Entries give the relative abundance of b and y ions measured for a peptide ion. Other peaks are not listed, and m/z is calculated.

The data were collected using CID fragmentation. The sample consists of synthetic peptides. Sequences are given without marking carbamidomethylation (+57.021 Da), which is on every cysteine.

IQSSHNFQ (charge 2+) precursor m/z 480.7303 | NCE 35
147.0764 (8) y1
242.1499 (35) b2
294.1448 (6) y2
316.6430 (1) y5++
329.1819 (3) b3
407.6957 (5) b7++
408.1878 (5) y3
416.2140 (9) b4
424.1883 (16) y7++
545.2466 (3) y4
553.2729 (5) b5
632.2787 (6) y5
667.3158 (7) b6
719.3107 (100) y6
814.3842 (30) b7
847.3693 (5) y7

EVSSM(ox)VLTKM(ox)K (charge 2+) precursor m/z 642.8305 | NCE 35
229.1183 (6) b2
294.1482 (29) y2
422.2432 (29) y3
441.7430 (47) y7++
485.2590 (29) y8++
496.2601 (65) b9++
523.2908 (65) y4
528.7750 (100) y9++
550.2177 (12) b5
569.7778 (100) b10++
578.3093 (29) y10++
636.3749 (24) y5
735.4433 (29) y6
762.3702 (12) b7
863.4179 (6) b8
882.4787 (12) y7
969.5107 (12) y8
991.5129 (12) b9
1056.5427 (47) y9
1138.5482 (18) b10

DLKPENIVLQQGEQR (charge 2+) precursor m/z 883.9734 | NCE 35
303.1775 (6) y2
357.2133 (2) b3
432.2201 (1) y3
454.2660 (4) b4
455.2556 (2) b8++
489.2416 (9) y4
583.3086 (4) b5
617.3002 (11) y5
697.3515 (4) b6
705.8704 (15) y12++
745.3588 (19) y6
769.9179 (43) y13++
810.4356 (7) b7
826.4600 (96) y14++
858.4428 (31) y7
909.5040 (4) b8
957.5112 (30) y8
1022.5881 (6) b9
1070.5953 (7) y9
1150.6466 (4) b10
1184.6382 (11) y10
1278.7052 (3) b11
1313.6808 (3) y11
1410.7335 (100) y12
1464.7693 (4) b13

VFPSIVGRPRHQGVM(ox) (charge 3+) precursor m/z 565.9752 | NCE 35
247.1441 (8) b2
527.2722 (2) y9++
576.8064 (4) y10++
633.3484 (6) y11++
643.3813 (4) b6
676.8644 (4) y12++
716.4020 (4) b13++
725.3908 (100) y13++
765.9362 (10) b14++

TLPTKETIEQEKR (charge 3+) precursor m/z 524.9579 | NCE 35
215.1390 (4) b2
303.2139 (2) y2
580.8171 (2) y9++
631.3409 (1) y10++
670.3770 (2) b6
679.8674 (100) y11++

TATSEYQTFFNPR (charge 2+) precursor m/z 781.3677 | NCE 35
272.1717 (75) y2
274.1397 (3) b3
361.1718 (1) b4
386.2146 (86) y3
455.2325 (3) y7++
490.2144 (12) b5
533.2831 (100) y4
536.7642 (1) y8++
601.2855 (1) y9++
644.8015 (5) y10++
653.2777 (19) b6
680.3515 (69) y5
695.3253 (54) y11++
730.8439 (2) y12++
882.3840 (26) b8
909.4577 (54) y7
1029.4524 (26) b9
1072.5210 (63) y8
1176.5208 (51) b10
1201.5636 (13) y9
1288.5957 (16) y10
1290.5637 (80) b11
1387.6165 (2) b12
1389.6433 (7) y11

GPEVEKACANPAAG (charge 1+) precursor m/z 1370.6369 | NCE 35
512.2351 (3) b5
640.3301 (5) b6
711.3672 (16) b7
859.4091 (12) y9
871.3978 (11) b8
942.4349 (27) b9
988.4517 (4) y10
1056.4779 (100) b10
1087.5200 (6) y11
1153.5306 (7) b11
1216.5626 (5) y12
1224.5677 (27) b12
1295.6049 (90) b13

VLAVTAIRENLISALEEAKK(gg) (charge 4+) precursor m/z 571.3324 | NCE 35
213.1598 (6) b2
261.1557 (2) y1
284.1969 (2) b3
383.2653 (2) b4
389.2507 (1) y2
416.2322 (1) y6++
460.2878 (3) y3
484.3130 (2) b5
495.2667 (3) y8++
534.3140 (3) b10++
538.9651 (2) y13+++
551.8088 (16) y9++
555.3501 (5) b6
589.3304 (6) y4
590.8561 (3) b11++
600.3389 (3) y15+++
634.0215 (12) y16+++
647.3981 (2) b12++
667.0443 (5) y17+++
690.9141 (100) b13++
718.3730 (9) y5
726.4327 (2) b14++
728.4180 (9) y19+++
729.8936 (1) y12++
782.9747 (1) b15++
831.4570 (2) y6
989.5262 (1) y8